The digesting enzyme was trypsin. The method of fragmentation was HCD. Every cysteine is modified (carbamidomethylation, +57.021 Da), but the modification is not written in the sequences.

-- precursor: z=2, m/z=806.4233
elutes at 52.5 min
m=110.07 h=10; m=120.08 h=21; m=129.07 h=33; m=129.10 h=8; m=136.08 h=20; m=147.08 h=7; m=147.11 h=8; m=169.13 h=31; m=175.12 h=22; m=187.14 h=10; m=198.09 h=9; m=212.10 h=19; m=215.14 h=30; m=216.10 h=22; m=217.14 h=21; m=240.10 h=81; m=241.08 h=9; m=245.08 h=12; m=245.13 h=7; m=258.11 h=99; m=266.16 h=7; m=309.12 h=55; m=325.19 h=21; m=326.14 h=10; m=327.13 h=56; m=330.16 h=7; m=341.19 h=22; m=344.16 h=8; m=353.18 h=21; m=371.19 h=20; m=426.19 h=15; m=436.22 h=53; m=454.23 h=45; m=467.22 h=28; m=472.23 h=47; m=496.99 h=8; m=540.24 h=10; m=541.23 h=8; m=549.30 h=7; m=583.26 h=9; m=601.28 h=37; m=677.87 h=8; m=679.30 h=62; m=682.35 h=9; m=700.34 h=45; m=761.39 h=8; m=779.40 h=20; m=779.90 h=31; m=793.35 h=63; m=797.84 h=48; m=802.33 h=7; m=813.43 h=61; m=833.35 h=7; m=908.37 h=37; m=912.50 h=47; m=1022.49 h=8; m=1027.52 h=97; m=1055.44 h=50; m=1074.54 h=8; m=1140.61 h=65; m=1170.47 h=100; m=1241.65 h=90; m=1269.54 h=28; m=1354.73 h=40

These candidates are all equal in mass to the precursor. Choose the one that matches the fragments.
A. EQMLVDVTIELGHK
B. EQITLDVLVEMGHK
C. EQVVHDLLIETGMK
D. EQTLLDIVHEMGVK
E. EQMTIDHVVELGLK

B, EQITLDVLVEMGHK. Totals of matched b and y ions: 5 for A, 14 for B, 5 for C, 10 for D and 4 for E.

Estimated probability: 99%
Peak annotations: 110.07 immonium H, 129.10 y1-H2O, 147.11 y1, 187.14 int(IT-CO), 215.14 int(IT), 240.10 b2-H2O, 241.08 b2-NH3, 258.11 b2, 266.16 y2-H2O, 330.16 int(TLD), 341.19 y3, 353.18 b3-H2O, 371.19 b3, 454.23 b4-H2O, 472.23 b4, 583.26 y5-H2O, 601.28 y5, 677.87 y12++, 682.35 b6-H2O, 700.34 b6, 813.43 y7, 912.50 b8, 1027.52 y9, 1140.61 b10, 1241.65 y11, 1354.73 y12